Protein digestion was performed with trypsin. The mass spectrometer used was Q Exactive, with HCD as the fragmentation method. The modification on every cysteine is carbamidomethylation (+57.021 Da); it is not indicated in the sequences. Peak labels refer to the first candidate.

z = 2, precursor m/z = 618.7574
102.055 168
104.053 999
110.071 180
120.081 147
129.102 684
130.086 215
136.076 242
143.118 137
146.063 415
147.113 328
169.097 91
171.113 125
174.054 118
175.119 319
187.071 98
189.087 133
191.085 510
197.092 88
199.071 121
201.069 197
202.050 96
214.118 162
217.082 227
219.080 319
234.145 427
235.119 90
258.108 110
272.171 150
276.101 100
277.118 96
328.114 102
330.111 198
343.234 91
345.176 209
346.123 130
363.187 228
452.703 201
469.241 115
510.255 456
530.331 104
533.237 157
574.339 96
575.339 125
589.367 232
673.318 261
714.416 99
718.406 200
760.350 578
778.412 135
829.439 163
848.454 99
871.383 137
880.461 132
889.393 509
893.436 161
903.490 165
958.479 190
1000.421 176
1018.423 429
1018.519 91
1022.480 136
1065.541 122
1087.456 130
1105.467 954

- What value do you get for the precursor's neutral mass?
  In daltons, 1235.500, from (m/z − 1.00728) × 2.

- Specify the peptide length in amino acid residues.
  Length: 10 residues.

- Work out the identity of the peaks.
  147.113 [y1 +K] | 234.145 [y2 +S] | 363.187 [y3 +E] | 510.255 [y4 +F] | 673.318 [y5 +Y] | 760.350 [y6 +S] | 889.393 [y7 +E] | 1105.467 [y9 +SE] | 219.080 [b2 +MS] | 129.102 [y1-H2O] | 130.086 [y1-NH3] | 345.176 [y3-H2O] | 871.383 [y7-H2O] | 1000.421 [y8-H2O] | 1087.456 [y9-H2O] | 201.069 [b2-H2O] | 330.111 [b3-H2O] | 191.085 [a2] | 189.087 [int. SE-CO] | 199.071 [int. SE-H2O] | 217.082 [int. SE] | 277.118 [int. FE] | 328.114 [int. SEE-H2O] | 346.123 [int. SEE] | 102.055 [imm(E)] | 104.053 [imm(M)] | 120.081 [imm(F)] | 136.076 [imm(Y)]

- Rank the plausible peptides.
  MSEESYFESK
Match confidence: 0.99